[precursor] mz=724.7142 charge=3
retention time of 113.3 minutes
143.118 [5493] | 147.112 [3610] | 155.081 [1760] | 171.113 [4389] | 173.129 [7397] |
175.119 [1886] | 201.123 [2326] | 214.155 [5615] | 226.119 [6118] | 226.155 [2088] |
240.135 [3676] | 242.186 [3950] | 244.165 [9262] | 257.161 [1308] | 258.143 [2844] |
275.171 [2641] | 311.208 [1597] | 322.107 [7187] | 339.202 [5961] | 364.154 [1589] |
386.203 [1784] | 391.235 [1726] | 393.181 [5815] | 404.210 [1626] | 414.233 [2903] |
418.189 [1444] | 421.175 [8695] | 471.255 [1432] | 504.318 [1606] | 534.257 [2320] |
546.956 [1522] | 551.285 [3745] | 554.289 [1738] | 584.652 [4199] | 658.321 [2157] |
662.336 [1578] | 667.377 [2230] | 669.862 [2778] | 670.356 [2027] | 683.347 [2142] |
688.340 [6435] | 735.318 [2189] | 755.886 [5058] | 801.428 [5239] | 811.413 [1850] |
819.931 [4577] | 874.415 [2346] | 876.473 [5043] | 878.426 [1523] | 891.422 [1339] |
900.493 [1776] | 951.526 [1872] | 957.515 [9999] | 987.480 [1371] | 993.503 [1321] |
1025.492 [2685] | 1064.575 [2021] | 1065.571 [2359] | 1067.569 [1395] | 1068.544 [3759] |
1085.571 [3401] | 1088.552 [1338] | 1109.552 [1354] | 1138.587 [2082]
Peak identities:
y1: 147.112
y2: 275.171
y3: 404.210
y4: 551.285
y5: 688.340
y6: 801.428
y7: 900.493
y8: 957.515
y9: 1085.571
y12++: 669.862
y14++: 755.886
y15++: 819.931
y16++: 876.473
b2: 171.113
b3: 322.107
b4: 421.175
b5: 534.257
b9: 891.422
b16++: 811.413
y2-H2O: 257.161
y2-NH3: 258.143
y3-H2O: 386.203
y9-H2O: 1067.569
y9-NH3: 1068.544
a2: 143.118
a4: 393.181
internal GP: 155.081
internal LK: 242.186
internal C(+47.98)VL: 364.154
internal LKGD: 414.233
First choice: AVC(+47.98)VLKGDGPVQGVIHFEQK
Confidence: fairly high
Could also be: none
PTMs: trioxidation on C3
Monoisotopic mass: 2171.1045 Da
Error: +7.5 ppm
Backbone bonds with an ion: 16 of 19
Order not fixed by the main ion series: A1-V2, G7-D8, P10-V11

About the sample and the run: The sample under study is from Rattus norvegicus. Conditions of this sample: strain: Sprague-Dawley; material: liver; treatment: disulfiram; dose: 100 mg/kg body weight; medium: standard diet; time: 12 weeks. Enzymatic digestion was performed using trypsin. Which instrument and fragmentation? Q Exactive and HCD.